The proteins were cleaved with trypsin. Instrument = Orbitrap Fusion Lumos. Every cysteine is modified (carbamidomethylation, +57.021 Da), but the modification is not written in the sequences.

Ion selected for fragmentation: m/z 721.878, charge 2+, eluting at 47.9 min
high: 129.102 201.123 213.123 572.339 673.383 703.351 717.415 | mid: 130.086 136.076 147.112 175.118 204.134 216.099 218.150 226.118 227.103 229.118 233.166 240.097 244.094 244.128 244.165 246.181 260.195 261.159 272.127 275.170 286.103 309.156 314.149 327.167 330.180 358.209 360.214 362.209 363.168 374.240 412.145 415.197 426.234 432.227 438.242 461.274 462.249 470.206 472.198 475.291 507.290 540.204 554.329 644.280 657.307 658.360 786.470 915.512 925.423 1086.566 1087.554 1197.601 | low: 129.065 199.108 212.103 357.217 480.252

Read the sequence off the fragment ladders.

From precursor m/z 721.878 and charge 2+, the neutral mass comes to 1441.741 Da.

From a start of water plus a proton (19.018), the y ions read from the C-terminal end:
y1 147.112: +128.094 = K
y2 246.181: +99.069 = V
y3 374.240: +128.059 = Q
y4 475.291: +101.051 = T
y5 572.339: +97.048 = P
y6 673.383: +101.044 = T
y7 786.470: +113.087 = L/I
y8 915.512: +129.042 = E
y10 1086.566: +171.054 = a mass that would fit G + N
Between the last y ion and the whole peptide (MH+): 356.18 = residues left unassigned

The steps fix [gap 356.18][gap 171.054]ELTPTQVK, where a mass stands for residues that they leave open. Any L could be I.

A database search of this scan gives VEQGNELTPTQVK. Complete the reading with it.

VEQ weighs 356.170, for the gap of 356.18.
GN weighs 171.064, for the gap of 171.054.
Peptide mass: 1441.741 Da (calculated).

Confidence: secure
Fragment assignments: 129.102: y1-H2O; 130.086: y1-NH3; 147.112: y1; 201.123: a2; 229.118: b2; 246.181: y2; 309.156: PTQ-H2O internal; 327.167: PTQ internal; 357.217: y3-NH3; 374.240: y3; 426.234: PTQV internal; 475.291: y4; 554.329: y5-H2O; 572.339: y5; 673.383: y6; 786.470: y7; 915.512: y8; 1086.566: y10; 1197.601: y11-NH3